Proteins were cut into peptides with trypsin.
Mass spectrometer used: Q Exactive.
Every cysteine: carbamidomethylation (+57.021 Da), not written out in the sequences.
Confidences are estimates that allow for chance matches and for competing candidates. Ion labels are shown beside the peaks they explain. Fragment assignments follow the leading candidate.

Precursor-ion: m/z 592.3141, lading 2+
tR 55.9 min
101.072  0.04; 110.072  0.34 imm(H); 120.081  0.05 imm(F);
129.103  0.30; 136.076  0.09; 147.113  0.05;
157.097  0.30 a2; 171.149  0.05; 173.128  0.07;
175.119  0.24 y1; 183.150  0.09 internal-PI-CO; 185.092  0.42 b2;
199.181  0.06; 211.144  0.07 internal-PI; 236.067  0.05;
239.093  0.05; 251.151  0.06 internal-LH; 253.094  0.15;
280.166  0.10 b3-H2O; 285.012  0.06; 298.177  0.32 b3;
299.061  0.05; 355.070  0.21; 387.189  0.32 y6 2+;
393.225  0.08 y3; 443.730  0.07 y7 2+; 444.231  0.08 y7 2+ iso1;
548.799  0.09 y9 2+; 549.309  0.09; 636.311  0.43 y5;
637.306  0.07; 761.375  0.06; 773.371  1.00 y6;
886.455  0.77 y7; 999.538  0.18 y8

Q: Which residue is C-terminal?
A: R, that is, arginine.

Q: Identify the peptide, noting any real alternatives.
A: SPILHNEAFR (secure, 99%)

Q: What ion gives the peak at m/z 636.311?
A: It is y5 at m/z 636.311: the last 5 residues (NEAFR), charge 1+.